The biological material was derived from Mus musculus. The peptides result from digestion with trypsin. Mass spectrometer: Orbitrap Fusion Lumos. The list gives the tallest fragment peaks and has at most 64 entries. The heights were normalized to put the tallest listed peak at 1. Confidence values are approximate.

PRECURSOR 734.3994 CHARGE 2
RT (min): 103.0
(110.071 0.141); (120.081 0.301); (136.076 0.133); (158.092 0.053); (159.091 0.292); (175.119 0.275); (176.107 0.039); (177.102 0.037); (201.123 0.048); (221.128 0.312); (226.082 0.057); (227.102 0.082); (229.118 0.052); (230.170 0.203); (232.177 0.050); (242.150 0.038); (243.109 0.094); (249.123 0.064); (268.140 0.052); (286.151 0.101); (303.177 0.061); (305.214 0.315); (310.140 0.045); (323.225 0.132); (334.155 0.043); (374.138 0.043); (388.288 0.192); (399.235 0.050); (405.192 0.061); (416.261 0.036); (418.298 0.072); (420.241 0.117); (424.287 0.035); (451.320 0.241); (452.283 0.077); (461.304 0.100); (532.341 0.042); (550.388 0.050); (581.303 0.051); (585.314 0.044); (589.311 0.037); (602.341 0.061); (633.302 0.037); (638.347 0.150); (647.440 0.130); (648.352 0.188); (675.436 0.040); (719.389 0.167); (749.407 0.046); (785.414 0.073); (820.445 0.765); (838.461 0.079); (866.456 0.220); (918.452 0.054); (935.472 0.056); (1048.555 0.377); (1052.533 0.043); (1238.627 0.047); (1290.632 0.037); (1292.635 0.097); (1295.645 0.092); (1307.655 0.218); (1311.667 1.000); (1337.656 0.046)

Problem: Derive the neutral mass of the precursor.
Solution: 1466.784 Da, calculated as (m/z − 1.00728) × 2.

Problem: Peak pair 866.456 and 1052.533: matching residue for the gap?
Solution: The peaks are 186.077 apart, matching tryptophan (W) with residue mass 186.079.

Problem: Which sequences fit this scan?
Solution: [TMTpro]-DIDAFWLQR
Chance of being right: 99%

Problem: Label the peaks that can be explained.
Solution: 175.119 y1 +R | 303.177 y2 +Q | 416.261 y3 +L | 602.341 y4 +W | 749.407 y5 +F | 820.445 y6 +A | 935.472 y7 +D | 1048.555 y8 +I | 420.241 b1 +[TMTpro]-D | 648.352 b3 +ID | 719.389 b4 +A | 866.456 b5 +F | 1052.533 b6 +W | 158.092 y1-17 | 286.151 y2-17 | 399.235 y3-17 | 585.314 y4-17 | 918.452 y7-17 | 838.461 a5 | 405.192 int. AFW | 120.081 immonium F | 159.091 immonium W | 305.214 whole tag

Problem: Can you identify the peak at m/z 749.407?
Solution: The signal at m/z 749.407 corresponds to y5, namely the last 5 residues (FWLQR), charge 1+.

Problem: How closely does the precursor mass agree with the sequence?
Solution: The deviation from the calculated m/z of 734.3994 is 0.0 ppm.